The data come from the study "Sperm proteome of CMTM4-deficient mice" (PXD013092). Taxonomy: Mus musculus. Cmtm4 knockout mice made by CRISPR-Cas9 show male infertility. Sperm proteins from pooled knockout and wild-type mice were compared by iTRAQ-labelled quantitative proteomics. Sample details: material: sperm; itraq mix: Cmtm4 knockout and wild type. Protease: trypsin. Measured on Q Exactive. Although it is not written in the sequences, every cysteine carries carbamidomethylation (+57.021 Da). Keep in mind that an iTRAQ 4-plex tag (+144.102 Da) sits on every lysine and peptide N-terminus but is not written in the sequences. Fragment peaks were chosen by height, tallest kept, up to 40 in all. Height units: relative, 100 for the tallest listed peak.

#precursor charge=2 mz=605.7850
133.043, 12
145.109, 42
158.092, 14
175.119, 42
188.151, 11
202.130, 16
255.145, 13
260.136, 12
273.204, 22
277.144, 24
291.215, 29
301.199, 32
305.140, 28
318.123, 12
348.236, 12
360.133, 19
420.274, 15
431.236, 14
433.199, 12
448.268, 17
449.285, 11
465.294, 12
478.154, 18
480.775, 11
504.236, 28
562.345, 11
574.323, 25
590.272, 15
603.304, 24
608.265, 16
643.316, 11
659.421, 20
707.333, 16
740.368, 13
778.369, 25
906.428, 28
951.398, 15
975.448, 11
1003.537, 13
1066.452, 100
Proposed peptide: CQAVICCR
Certainty: 99%
Theoretical neutral mass: 1209.5539 Da
Mass error: +1.3 ppm
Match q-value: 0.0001
Residues whose order the peaks leave open: I5-C7
Annotated peaks:
133.043, 12 <imm. C(cam)>
145.109, 42 <tag ion>
158.092, 14 <y1-NH3>
175.119, 42 <y1>
188.151, 11 <n/a>
202.130, 16 <n/a>
255.145, 13 <n/a>
260.136, 12 <n/a>
273.204, 22 <n/a>
277.144, 24 <a1>
291.215, 29 <n/a>
301.199, 32 <n/a>
305.140, 28 <b1>
318.123, 12 <y2-NH3>
348.236, 12 <n/a>
360.133, 19 <n/a>
420.274, 15 <n/a>
431.236, 14 <n/a>
433.199, 12 <b2>
448.268, 17 <n/a>
449.285, 11 <n/a>
465.294, 12 <n/a>
478.154, 18 <y3-NH3>
480.775, 11 <n/a>
504.236, 28 <b3>
562.345, 11 <n/a>
574.323, 25 <n/a>
590.272, 15 <n/a>
603.304, 24 <b4>
608.265, 16 <y4>
643.316, 11 <n/a>
659.421, 20 <n/a>
707.333, 16 <y5>
740.368, 13 <n/a>
778.369, 25 <y6>
906.428, 28 <y7>
951.398, 15 <n/a>
975.448, 11 <n/a>
1003.537, 13 <n/a>
1066.452, 100 <n/a>